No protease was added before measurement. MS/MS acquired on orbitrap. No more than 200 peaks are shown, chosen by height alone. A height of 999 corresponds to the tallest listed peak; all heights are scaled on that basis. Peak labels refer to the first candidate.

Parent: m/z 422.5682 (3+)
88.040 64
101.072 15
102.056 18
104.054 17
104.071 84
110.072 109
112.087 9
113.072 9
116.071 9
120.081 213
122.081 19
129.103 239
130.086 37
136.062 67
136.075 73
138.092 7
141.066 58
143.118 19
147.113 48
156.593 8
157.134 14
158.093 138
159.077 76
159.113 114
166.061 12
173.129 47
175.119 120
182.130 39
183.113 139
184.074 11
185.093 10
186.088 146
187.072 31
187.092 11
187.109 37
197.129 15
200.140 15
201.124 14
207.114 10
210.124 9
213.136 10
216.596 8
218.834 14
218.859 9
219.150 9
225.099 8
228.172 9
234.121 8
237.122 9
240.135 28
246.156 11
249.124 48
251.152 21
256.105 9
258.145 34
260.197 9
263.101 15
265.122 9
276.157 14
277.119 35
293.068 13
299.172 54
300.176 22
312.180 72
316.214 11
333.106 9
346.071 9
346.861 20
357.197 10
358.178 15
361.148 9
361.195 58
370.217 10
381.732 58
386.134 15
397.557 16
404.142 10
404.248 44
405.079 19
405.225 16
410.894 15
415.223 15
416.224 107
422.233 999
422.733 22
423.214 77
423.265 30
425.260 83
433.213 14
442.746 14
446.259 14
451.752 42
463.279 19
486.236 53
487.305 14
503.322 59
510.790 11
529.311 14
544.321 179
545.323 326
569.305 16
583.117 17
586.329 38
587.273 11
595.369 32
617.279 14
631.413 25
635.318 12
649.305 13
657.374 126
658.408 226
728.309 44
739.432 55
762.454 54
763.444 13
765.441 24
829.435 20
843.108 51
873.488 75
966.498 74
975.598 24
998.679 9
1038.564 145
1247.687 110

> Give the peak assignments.
| m/z | ion |
|---|---|
| 147.11 | y1 |
| 276.16 | y2 |
| 404.25 | y3 |
| 503.32 | y4 |
| 631.41 | y5 |
| 316.21 | y5++ |
| 762.45 | y6 |
| 381.73 | y6++ |
| 446.26 | y7++ |
| 1038.56 | y8 |
| 346.86 | y8+++ |
| 129.10 | y1-H2O |
| 130.09 | y1-NH3 |
| 258.15 | y2-H2O |
| 873.49 | y7-H2O |
| 510.79 | y8-H2O++ |
| 210.12 | b2-H2O |
| 357.20 | b3-H2O |
| 358.18 | b3-NH3 |
| 486.24 | b4-H2O |
| 617.28 | b5-H2O |
| 101.07 | a1 |
| 200.14 | a2 |
| 102.06 | immonium E |
| 104.05 | immonium M |
| 120.08 | immonium F |

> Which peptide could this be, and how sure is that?
QVFEMKVKEK, probability 0.99
Looks chimeric with: DAIHSM(ox)GLIHR (3+, m/z 422.55): y1 175.12, b2 187.07, y2 312.18, y3 425.26, y5 595.37, b7 728.31, y7 829.44, y8 966.50